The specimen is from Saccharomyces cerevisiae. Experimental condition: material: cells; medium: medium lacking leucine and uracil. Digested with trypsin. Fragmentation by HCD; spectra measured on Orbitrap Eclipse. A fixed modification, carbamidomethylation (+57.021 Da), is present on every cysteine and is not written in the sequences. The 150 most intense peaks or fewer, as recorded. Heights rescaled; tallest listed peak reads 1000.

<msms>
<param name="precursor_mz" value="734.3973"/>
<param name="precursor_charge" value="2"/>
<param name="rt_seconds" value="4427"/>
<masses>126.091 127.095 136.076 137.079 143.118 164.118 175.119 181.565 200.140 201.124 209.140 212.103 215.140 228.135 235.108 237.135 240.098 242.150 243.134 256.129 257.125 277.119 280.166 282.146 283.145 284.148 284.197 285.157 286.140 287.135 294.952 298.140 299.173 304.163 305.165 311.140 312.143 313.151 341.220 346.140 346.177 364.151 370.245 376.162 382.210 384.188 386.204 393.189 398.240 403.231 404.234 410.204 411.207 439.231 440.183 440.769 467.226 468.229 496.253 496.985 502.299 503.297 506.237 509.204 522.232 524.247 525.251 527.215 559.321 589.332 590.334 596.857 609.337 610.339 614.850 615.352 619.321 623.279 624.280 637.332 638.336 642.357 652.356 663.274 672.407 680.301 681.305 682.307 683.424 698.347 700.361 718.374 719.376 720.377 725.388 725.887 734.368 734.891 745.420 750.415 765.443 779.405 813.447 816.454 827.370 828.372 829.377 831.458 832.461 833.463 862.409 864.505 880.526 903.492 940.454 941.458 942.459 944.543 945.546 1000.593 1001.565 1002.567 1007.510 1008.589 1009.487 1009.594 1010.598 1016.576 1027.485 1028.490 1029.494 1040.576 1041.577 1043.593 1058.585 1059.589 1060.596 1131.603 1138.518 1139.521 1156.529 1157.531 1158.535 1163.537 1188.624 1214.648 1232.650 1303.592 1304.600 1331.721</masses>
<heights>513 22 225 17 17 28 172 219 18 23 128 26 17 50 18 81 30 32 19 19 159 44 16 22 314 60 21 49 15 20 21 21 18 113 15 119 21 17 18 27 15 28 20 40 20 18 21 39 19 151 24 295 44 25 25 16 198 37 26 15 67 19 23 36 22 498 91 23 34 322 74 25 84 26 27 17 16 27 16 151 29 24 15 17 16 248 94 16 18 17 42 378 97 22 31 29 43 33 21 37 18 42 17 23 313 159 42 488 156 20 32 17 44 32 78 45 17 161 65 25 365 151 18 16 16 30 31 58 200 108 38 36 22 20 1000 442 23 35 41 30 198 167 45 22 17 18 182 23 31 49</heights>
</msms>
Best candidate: (-17.03)-QGAK(+42.01)GGLLESVVER
Probability correct: 99%
Could also be: none
PTMs: cyclisation to pyroglutamate on the N-terminus and acetylation on K4
Monoisotopic mass: 1466.7729 Da
Mass error: +4.9 ppm
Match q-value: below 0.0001
Precursor neutral mass: 1466.780 Da
Interpreted peaks:
| m/z | ion |
|---|---|
| 1058.59 | y10+ |
| 126.09 | imm K(ac)-NH3 |
| 524.25 | b6+ |
| 831.46 | y7+ |
| 1059.59 | y10+ isotope |
| 718.37 | y6+ |
| 1001.57 | y9+ |
| 589.33 | y5+ |
| 410.20 | b4+ |
| 467.23 | b5+ |
| 175.12 | y1+ |
| 944.54 | y8+ |
| 832.46 | y7+ isotope |
| 637.33 | b7+ |
| 403.23 | y3+ |
| 1002.57 | y9+ isotope |
| 304.16 | y2+ |
| 719.38 | y6+ isotope |
| 525.25 | b6+ isotope |
| 609.34 | a7+ |
| 590.33 | y5+ isotope |
| 502.30 | y4+ |
| 945.55 | y8+ isotope |
| 228.14 | internal K(+42.01)G |
| 285.16 | internal K(+42.01)GG |
| 411.21 | b4+ isotope |
| 700.36 | y6-H2O+ |
| 750.42 | b8+ |
| 468.23 | b5+ isotope |
| 1040.58 | y10-H2O+ |
| 242.15 | internal AK(+42.01) |
| 725.39 | precursor-H2O++ |
| 240.10 | b3+ |
| 725.89 | precursor-H2O++ isotope |
| 638.34 | b7+ isotope |
| 614.85 | y11++ |
| 212.10 | a3+ |
| 496.25 | a6+ |
| 610.34 | a7+ isotope |
| 439.23 | a5+ |
| 404.23 | y3+ isotope |
| 1060.60 | y10+ 2nd isotope |
| 506.24 | b6-H2O+ |
| 720.38 | y6+ 2nd isotope |
| 127.10 | imm K(ac)-NH3 isotope |
| 1041.58 | y10-H2O+ isotope |
| 284.20 | internal GLL |
| 386.20 | y3-NH3+ |
| 287.14 | y2-NH3+ |
| 382.21 | a4+ |
| 833.46 | y7+ 2nd isotope |
| 243.13 | internal LE |
| 398.24 | internal K(+42.01)GGL |
| 341.22 | internal GGLL |
| 299.17 | internal GAK(+42.01) |
| 200.14 | internal K(+42.01)G-CO |
| 615.35 | y11++ isotope |
| 215.14 | internal LE-CO |
| 143.12 | imm K(ac) |
| 813.45 | y7-H2O+ |
| 619.32 | b7-H2O+ |
| 305.17 | y2+ isotope |